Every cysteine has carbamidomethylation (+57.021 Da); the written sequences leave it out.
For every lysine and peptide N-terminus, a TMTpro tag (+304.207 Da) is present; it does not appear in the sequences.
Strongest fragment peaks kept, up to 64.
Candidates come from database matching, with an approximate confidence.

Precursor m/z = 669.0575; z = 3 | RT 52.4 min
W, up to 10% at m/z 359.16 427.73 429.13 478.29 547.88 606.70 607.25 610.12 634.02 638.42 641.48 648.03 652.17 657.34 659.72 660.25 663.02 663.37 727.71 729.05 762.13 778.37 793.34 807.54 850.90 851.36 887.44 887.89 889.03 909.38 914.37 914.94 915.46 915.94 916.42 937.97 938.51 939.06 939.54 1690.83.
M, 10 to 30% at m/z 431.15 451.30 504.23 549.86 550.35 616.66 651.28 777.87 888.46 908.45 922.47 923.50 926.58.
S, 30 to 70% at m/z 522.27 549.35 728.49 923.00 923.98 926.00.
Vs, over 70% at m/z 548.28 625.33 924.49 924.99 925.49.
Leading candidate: SCLQDKDVK
Confidence in the match: probable
PTMs: only the fixed ones | Chemical formula: C68[13C]21H152N16[15N]6O26S | Theoretical neutral mass: 2004.1495 Da | Precursor error: +0.6 ppm | Bonds covered: 6 of 8 | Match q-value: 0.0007 | Precursor neutral mass: 2004.151 Da
Fragment annotation:
ion	m/z
b7++	728.49
b5+	908.45
y1+	451.30
b8++	777.87
y4++	549.86
b5+ isotope	909.38
y7++	727.71
y8++	807.54
precursor-H2O+++	663.37
b4+	793.34
y5++	607.25

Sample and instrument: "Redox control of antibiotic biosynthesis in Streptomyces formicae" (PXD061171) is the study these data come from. Sampled organism(s): Streptomyces formicae. Conditions of this sample: material: whole-cell biomass; medium: SFM agar; time: 5 days growth. Cleavage enzyme: trypsin. Fragment spectra were generated by CID and measured on Orbitrap Eclipse. Low-resolution MS/MS; allow 0.5 m/z on fragment masses.